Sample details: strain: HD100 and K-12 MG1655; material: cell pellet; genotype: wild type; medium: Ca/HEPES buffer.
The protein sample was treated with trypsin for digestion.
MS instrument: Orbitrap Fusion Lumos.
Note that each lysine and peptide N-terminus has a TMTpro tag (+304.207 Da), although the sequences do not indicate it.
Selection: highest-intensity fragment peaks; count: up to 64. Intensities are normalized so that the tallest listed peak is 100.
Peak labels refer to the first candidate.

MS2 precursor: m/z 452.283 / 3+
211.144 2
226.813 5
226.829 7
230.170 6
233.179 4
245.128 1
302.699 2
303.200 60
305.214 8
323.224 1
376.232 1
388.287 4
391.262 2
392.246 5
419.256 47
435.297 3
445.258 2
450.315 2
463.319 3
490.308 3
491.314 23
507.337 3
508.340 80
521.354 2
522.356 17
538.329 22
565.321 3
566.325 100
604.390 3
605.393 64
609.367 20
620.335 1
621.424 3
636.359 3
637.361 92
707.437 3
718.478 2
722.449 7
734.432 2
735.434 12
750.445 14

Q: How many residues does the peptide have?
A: It has 7 residues.

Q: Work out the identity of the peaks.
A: 508.340 y2, 605.393 y3, 303.200 y3++, 718.478 y4, 419.256 b1, 566.325 b2, 637.361 b3, 750.445 b4, 491.314 y2-NH3, 620.335 b3-NH3, 391.262 a1, 538.329 a2, 609.367 a3, 722.449 a4, 211.144 internal-LP, 305.214 cleaved tag

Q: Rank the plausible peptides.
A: {"NFALPGK": "probable"}

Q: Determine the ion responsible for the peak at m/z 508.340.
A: At m/z 508.340 the ion is y2, which denotes the last 2 residues (GK), charge 1+.

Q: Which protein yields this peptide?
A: Universal stress protein (Bd3193, Q6MIG5), residues 80 to 86.

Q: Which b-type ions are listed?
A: b1, b2, b3 and b4.

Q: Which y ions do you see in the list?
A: y2, y3 and y4.